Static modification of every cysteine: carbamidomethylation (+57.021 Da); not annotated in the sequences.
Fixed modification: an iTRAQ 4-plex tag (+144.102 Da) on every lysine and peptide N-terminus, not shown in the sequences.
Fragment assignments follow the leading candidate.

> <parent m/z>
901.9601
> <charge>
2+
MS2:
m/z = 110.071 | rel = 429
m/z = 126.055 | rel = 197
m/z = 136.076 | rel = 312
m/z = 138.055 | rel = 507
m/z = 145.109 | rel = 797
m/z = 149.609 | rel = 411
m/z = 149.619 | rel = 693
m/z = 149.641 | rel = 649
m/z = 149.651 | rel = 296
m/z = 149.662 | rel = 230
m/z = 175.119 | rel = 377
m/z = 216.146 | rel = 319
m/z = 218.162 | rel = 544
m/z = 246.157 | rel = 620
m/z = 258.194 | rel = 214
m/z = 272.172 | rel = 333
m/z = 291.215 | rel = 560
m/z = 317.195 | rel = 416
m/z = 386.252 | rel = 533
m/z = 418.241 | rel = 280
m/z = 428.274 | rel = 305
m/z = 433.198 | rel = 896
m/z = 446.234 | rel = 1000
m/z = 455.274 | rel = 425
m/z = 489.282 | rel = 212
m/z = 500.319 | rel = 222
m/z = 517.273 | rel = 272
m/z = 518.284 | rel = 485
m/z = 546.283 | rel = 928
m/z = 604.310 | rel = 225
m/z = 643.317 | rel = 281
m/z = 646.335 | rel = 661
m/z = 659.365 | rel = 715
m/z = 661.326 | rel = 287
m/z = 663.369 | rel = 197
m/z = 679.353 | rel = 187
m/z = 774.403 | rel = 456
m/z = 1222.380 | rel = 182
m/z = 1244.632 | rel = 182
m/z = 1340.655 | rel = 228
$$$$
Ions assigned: 175.12 -> y1 +R | 272.17 -> y2 +P | 428.27 -> y3 +R | 679.35 -> y12^2 | 246.16 -> b1 +T | 317.20 -> b2 +A | 446.23 -> b3 +E | 517.27 -> b4 +A | 604.31 -> b5 +S | 661.33 -> b6 +G | 774.40 -> b7 +L | 1340.66 -> y12-NH3 | 643.32 -> b6-H2O | 218.16 -> a1 | 418.24 -> a3 | 489.28 -> a4 | 136.08 -> immonium Y | 145.11 -> cleaved tag
Candidates, best first: {"TAEASGLYTYSSRPR": "99%"}
Share of listed intensity explained: 42%
Observed mass: 1801.906 Da
Stretches of unproven order: Y8-S12

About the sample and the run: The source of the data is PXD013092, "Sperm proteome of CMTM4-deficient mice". The sample derives from Mus musculus. Experimental condition: material: sperm; itraq mix: Cmtm4 knockout and wild type. Protease used: trypsin. Instrument | Q Exactive.